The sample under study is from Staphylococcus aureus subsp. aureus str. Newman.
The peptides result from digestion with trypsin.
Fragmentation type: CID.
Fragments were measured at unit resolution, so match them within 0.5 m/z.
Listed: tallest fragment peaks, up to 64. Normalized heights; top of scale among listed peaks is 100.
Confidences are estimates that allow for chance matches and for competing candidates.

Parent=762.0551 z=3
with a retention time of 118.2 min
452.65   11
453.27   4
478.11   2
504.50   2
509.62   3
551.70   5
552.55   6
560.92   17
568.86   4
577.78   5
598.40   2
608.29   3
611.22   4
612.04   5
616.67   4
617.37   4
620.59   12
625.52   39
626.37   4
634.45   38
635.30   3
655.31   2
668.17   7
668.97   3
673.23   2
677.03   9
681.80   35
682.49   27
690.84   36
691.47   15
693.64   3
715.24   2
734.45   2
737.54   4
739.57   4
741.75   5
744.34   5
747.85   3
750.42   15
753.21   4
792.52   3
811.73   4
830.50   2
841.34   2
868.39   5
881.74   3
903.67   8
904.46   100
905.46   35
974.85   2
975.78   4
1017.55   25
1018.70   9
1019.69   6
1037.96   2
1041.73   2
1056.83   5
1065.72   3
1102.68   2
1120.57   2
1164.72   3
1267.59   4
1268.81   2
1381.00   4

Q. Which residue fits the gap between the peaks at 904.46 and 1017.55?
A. The interval measures 113.09 and matches leucine or isoleucine (L/I), residue mass 113.08.

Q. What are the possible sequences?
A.
- IAFHEPPINTFLPDSTYWK(+8.01) [0.99]

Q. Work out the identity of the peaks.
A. 452.65 (y7++), 560.92 (b10++), 598.40 (b5), 625.52 (b11-H2O++), 634.45 (b11++), 739.57 (b13++), 792.52 (b7), 904.46 (y7), 1017.55 (y8), 1018.70 (y8 iso1), 1065.72 (b18++), 1120.57 (b10), 1164.72 (y9), 1267.59 (b11)

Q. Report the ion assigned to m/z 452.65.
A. That peak, m/z 452.65, is y7++: the last 7 residues (PDSTYWK), charge 2+.

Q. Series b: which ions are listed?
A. b5, b7, b10, b11, b13 and b18.

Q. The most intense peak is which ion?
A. The annotation at m/z 904.46 is y7, which stands for the last 7 residues (PDSTYWK), charge 1+.

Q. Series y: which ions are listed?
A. y7, y8 and y9.